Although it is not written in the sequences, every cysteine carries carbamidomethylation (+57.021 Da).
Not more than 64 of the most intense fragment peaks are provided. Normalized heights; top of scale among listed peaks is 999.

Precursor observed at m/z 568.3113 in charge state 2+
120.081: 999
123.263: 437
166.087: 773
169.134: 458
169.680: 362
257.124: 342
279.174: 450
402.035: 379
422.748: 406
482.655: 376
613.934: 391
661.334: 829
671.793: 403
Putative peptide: SAVFQQPVIF - 75%
Fragment ions:
120.081  F immonium
166.087  y1
257.124  internal QQ
279.174  y2
661.334  b6

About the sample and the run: Sample organism: Homo sapiens. The proteins had been digested by trypsin. The instrument in this experiment was LTQ Orbitrap Elite. Fragments with a clear isotope pattern were recalculated as singly charged ions.